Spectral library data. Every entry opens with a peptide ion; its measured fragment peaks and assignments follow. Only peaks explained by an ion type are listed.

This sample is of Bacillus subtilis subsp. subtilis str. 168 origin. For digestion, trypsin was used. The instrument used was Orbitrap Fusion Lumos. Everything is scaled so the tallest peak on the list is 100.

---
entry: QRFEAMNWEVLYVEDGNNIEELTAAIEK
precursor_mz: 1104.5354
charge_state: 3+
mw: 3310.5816
peak_mz: [276.16, 389.24, 460.28, 531.31, 596.76, 632.36, 646.30, 702.84, 703.34, 745.45, 775.86, 784.37, 874.49, 877.40, 955.94, 1003.53, 1098.86, 1116.61, 1192.52, 1193.53, 1291.59, 1292.59, 1344.70, 1401.72, 1402.72, 1404.67, 1516.74, 1645.79, 1907.92]
abundance: [60, 64, 72, 44, 74, 43, 67, 30, 42, 42, 28, 54, 42, 37, 29, 100, 40, 51, 40, 46, 42, 55, 25, 28, 32, 77, 46, 84, 25]
annotation: ["y2+", "y3+", "y4+", "y5+", "b9++", "y6+", "b10++", "b11++", "b11++ M+1", "y7+", "b12-NH3++", "b12++", "y8+", "b7+", "b15++", "y9+", "p-NH3+++", "y10+", "b9+", "b9+ M+1", "b10+", "b10+ M+1", "y12+", "y13+", "y13+ M+1", "b11+", "y14+", "y15+", "y17+"]
Match confidence: 0.98